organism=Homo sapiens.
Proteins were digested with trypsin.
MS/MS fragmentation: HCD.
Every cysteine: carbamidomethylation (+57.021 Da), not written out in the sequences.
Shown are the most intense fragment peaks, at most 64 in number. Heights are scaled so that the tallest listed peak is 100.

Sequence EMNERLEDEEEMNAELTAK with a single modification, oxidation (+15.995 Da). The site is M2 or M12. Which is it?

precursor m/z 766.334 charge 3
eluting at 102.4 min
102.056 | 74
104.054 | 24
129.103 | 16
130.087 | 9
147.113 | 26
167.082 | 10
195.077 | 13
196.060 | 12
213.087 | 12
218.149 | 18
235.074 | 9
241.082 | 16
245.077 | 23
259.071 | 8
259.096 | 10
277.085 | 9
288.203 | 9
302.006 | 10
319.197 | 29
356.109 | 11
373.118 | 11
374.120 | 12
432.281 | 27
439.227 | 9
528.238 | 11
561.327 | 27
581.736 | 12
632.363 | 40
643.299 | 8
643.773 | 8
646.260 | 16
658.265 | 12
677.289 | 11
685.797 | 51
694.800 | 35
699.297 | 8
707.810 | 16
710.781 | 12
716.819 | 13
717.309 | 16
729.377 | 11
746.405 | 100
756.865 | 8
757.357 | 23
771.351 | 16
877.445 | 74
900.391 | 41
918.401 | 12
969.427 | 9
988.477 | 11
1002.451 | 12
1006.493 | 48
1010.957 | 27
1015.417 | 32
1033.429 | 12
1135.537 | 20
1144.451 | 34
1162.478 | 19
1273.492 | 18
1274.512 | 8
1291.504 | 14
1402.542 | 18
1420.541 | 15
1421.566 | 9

The modification is on M2: EM[+15.9949]NERLEDEEEMNAELTAK. Ion evidence (y8 at 877.445, y9 at 1006.493 and y17 2+ at 1010.957) fits M2, not M12.

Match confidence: 0.99
Labelled peaks: y7 746.405, a1 102.056, y8 877.445, y9 1006.493, b7-H2O 900.391, y6 632.363, b9-H2O 1144.451, b8-H2O 1015.417, y3 319.197, y5 561.327, y17 2+ 1010.957, y4 432.281, y1 147.113, imm M 104.054, internal ED 245.077, y10 1135.537, b9 1162.478, b11-H2O 1402.542, b10-H2O 1273.492, y2 218.149, b6-H2O 771.351, b10 2+ 646.260, y1-H2O 129.103, b11 1420.541, b10 1291.504, b2-CH4SO 213.087, b5-H2O 658.265, internal EDE 374.120, b7 918.401, b9 2+ 581.736, b11 2+ 710.781, y17-NH3 2+ 1002.451, b8 1033.429, internal EDE-H2O 356.109, y9-H2O 988.477, b3-H2O 373.118, y7-NH3 729.377, b8-CH4SO 969.427, y8 2+ 439.227, y1-NH3 130.087, b2 277.085, b2-H2O 259.071